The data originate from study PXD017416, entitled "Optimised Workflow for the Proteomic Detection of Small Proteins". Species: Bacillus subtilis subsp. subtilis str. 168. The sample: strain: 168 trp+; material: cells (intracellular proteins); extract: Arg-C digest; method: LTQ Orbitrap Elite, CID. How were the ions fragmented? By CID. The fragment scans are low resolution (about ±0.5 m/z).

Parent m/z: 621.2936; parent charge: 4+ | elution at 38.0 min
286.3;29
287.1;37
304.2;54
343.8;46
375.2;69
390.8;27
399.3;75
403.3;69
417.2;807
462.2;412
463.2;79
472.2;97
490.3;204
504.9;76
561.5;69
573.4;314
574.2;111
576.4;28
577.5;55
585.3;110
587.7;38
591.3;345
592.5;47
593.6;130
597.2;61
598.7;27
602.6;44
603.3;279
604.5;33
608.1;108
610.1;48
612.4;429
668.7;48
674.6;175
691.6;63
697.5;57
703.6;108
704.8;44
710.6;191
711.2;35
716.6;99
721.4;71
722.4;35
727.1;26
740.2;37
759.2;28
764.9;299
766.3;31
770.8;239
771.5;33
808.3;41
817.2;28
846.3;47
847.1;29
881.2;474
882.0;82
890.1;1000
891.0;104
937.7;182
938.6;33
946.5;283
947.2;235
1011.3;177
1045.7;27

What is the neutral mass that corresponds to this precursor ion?
Neutral mass = 4 × (m/z − 1.00728) = 2481.145 Da.

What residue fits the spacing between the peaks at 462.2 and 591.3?
The distance between the peaks is 129.1, which fits the residue mass of glutamate (E), 129.0.

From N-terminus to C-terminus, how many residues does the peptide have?
23 residues long.

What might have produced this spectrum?
GDYGMFVGKNIIHGSDSLESAER [high]

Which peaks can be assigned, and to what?
890.1 b17 2+, 881.2 b17-H2O 2+, 462.2 y4, 591.3 y5, 946.5 b18 2+, 770.8 y21 3+, 937.7 b18-H2O 2+, 1011.3 b19 2+, 674.6 b19 3+, 585.3 y11-H2O 2+, 703.6 b20 3+, 716.6 y20 3+ or b13 2+, 472.2 y13 3+, 463.2 y4 iso1, 304.2 y2, 592.5 y5 iso1, 846.3 b16 2+

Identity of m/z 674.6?
The ion observed at m/z 674.6 is b19 3+. It represents the first 19 residues (GDYGMFVGKNIIHGSDSLE), charge 3+.

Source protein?
Nucleoside diphosphate kinase (ndk, P31103), residues 104 to 126.